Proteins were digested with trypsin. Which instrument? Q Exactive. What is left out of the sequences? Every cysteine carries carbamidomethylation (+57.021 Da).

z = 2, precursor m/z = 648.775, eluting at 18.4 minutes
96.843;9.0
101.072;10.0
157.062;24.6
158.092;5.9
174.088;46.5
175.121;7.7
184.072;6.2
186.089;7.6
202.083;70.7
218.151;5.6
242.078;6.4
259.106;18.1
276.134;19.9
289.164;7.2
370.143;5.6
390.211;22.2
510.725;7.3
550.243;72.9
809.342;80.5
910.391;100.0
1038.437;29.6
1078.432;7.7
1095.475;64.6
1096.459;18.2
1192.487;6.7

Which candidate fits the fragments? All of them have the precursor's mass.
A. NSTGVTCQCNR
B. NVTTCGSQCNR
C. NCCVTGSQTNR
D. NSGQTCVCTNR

Answer: D (NSGQTCVCTNR).

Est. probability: 0.99
Assignments: y7 at 910.391; y6 at 809.342; y4 at 550.243; b2 at 202.083; y9 at 1095.475; a2 at 174.088; y3 at 390.211; b3 at 259.106; immonium Q at 101.072; y1 at 175.121; internal-GQ at 186.089; y8-H2O 2+ at 510.725; y2 at 289.164; b3-NH3 at 242.078; b2-H2O at 184.072; y1-NH3 at 158.092